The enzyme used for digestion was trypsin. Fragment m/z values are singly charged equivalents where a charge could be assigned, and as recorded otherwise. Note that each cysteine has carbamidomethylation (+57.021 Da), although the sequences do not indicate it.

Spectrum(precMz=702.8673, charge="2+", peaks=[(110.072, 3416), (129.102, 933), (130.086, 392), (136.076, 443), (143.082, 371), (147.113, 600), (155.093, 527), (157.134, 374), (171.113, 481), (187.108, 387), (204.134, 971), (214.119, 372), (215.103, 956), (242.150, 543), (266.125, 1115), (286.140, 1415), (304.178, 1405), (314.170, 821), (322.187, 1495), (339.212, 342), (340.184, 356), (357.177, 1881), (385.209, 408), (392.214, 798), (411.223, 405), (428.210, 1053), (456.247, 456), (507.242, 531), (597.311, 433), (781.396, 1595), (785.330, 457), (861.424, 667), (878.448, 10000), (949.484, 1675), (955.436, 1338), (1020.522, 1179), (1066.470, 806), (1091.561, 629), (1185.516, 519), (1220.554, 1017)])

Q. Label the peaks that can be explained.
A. y5 at 597.311; y7 +PS at 781.396; y8 +P at 878.448; y9 +A at 949.484; y10 +A at 1020.522; y11 +A at 1091.561; b2 +VD at 215.103; b3 +V at 314.170; b4 +A at 385.209; b5 +A at 456.247; y8-NH3 at 861.424; a2 at 187.108; internal AA at 143.082; internal VA at 171.113; internal AAA at 214.119; internal VAA at 242.150; internal DVA at 286.140; internal DVAA at 357.177; immonium H at 110.072

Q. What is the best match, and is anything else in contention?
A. VDVAAAPPSPHTSR [0.99]

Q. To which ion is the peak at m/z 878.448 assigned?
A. The identity of the m/z 878.448 peak is y8: the last 8 residues (PPSPHTSR), charge 1+.

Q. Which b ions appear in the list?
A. b2, b3, b4 and b5.

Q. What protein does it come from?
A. Bifunctional glutamate/proline--tRNA ligase (LOC118275379, A0A9R0DQN4, Spodoptera frugiperda), residues 684 to 697 (shared; other genes: 1).